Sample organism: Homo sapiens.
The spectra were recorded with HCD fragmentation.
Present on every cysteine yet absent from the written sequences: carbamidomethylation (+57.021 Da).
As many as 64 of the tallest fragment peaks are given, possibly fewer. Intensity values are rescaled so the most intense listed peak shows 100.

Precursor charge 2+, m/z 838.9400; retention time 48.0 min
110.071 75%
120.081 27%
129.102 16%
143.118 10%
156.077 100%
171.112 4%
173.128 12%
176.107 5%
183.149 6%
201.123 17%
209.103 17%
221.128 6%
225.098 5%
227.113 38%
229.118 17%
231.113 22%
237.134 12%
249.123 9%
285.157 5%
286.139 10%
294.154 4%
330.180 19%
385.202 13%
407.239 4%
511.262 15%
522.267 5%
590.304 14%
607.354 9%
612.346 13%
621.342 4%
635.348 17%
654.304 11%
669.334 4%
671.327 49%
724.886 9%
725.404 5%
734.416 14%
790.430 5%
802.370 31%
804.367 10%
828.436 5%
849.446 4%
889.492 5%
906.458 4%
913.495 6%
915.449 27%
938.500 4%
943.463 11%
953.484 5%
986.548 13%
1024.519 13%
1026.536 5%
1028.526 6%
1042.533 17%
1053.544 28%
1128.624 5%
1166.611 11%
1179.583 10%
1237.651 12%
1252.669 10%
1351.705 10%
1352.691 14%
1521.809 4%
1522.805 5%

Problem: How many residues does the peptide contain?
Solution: 16 residues long.

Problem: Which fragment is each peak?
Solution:
- 156.077: y1 +H
- 227.113: y2 +A
- 511.262: y5 +ANV
- 828.436: y8 +GFI
- 943.463: y9 +D
- 1042.533: y10 +V
- 1179.583: y11 +H
- 590.304: y11++
- 724.886: y14++ +LGV
- 229.118: b2 +ID
- 635.348: b6
- 734.416: b7 +V
- 849.446: b8 +D
- 906.458: b9 +G
- 1053.544: b10 +F
- 1166.611: b11 +I
- 1237.651: b12 +A
- 1351.705: b13 +N
- 1521.809: b15 +VA
- 209.103: y2-H2O
- 1024.519: y10-H2O
- 201.123: a2
- 607.354: a6
- 143.118: int. LG-CO
- 171.112: int. LG
- 237.134: int. VH
- 285.157: int. ANV
- 286.139: int. DLG
- 294.154: int. GVH
- 407.239: int. LGVH
- 110.071: imm. H
- 120.081: imm. F
- 1522.805: b15 M+1

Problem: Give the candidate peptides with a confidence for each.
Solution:
#1 IDLGVHVDGFIANVAH, 0.99

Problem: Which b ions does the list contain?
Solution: b2, b6, b7, b8, b9, b10, b11, b12, b13 and b15.

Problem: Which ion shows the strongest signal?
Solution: m/z 156.077 is identified as y1, representing the last residue (H), charge 1+.

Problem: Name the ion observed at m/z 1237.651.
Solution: m/z 1237.651 is due to b12, that is, the first 12 residues (IDLGVHVDGFIA), charge 1+.

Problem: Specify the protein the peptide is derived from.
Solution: Proliferation-associated protein 2G4 (PA2G4, Q9UQ80), residues 108 to 123.